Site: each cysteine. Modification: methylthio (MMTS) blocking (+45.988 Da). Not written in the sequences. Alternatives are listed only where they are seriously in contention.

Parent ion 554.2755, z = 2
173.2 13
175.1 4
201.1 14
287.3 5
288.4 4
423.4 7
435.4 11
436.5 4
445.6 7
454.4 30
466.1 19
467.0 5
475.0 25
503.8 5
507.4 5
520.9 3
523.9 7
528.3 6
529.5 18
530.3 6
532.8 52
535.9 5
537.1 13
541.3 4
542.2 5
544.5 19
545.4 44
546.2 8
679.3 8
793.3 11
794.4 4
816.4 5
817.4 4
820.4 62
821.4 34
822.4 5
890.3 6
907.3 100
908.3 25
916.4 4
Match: TVNNEDFIR
Confidence: confident
Mass error: +0.7 ppm; Intensity explained: 62%; Bonds covered: 7 of 8; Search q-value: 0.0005; Protein's organism: Bemisia tabaci; Neutral mass: 1106.536 Da
Peaks accounted for:
173.2 13 = a2
175.1 4 = y1
201.1 14 = b2
287.3 5 = ?
288.4 4 = ?
423.4 7 = ?
435.4 11 = y3
436.5 4 = y3 iso1
445.6 7 = ?
454.4 30 = y7^2+
466.1 19 = ?
467.0 5 = ?
475.0 25 = ?
503.8 5 = y8^2+
507.4 5 = ?
520.9 3 = ?
523.9 7 = ?
528.3 6 = ?
529.5 18 = ?
530.3 6 = ?
532.8 52 = ?
535.9 5 = ?
537.1 13 = ?
541.3 4 = b5-NH3
542.2 5 = ?
544.5 19 = ?
545.4 44 = parent-H2O^2+
546.2 8 = ?
679.3 8 = y5
793.3 11 = y6
794.4 4 = y6 iso1
816.4 5 = ?
817.4 4 = ?
820.4 62 = b7
821.4 34 = b7 iso1
822.4 5 = ?
890.3 6 = y7-NH3
907.3 100 = y7
908.3 25 = y7 iso1
916.4 4 = b8-NH3

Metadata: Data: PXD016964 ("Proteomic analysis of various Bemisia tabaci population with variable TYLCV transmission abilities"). Sample: Bemisia tabaci. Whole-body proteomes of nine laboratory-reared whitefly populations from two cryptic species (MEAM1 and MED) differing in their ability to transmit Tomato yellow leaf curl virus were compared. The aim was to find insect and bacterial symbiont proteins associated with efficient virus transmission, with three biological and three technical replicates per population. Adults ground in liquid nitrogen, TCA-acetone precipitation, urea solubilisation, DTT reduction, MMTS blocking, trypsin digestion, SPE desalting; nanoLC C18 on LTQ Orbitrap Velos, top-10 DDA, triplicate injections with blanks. Experimental condition: material: whole adult insects; medium: cotton seedlings. Protease used: trypsin. The instrument was LTQ Orbitrap Velos. Fragment tolerance: 0.5 m/z.